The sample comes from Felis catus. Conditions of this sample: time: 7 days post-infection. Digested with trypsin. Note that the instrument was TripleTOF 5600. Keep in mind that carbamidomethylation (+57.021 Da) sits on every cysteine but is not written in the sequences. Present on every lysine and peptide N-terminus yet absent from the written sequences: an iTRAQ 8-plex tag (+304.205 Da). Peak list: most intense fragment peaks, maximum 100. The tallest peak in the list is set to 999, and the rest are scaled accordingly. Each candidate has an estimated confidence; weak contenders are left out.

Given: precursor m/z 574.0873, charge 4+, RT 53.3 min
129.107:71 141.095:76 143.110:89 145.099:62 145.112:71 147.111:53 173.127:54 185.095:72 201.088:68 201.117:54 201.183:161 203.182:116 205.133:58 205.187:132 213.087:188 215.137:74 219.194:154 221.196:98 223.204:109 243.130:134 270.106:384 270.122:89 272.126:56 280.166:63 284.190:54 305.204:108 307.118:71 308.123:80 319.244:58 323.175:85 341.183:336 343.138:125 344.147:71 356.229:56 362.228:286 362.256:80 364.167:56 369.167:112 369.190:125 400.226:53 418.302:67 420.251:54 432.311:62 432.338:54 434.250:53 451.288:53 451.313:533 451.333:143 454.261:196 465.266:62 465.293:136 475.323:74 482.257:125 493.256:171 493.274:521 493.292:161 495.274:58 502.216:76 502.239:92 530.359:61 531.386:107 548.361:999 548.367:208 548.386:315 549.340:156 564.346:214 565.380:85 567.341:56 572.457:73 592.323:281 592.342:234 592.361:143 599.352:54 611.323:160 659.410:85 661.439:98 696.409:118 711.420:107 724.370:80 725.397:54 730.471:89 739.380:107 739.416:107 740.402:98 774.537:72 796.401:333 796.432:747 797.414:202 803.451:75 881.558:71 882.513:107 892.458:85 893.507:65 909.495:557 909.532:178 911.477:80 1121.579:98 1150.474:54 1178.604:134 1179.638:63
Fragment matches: y1 +K (451.313), y2 +P (548.367), y4 +LI (774.537), b1 +G (362.228), b2 +M (493.274), b3 +V (592.342), b4 +F (739.416), b5 +G (796.432), b6 +I (909.532), b8 +PD (1121.579), b9 +G (1178.604), y2-H2O (530.359), a3 (564.346), a4 (711.420), int. PDG (270.106), int. PDGVL (482.257)
Possible sequences:
1. GMVFGIPDGVLELIPK, probability 99%
PTMs: only the fixed ones
Formula: C93[13C]14H177N23[15N]2O27S
Backbone bonds with an ion: 11 of 15
Organism: Felis catus
Observed mass: 2292.320 Da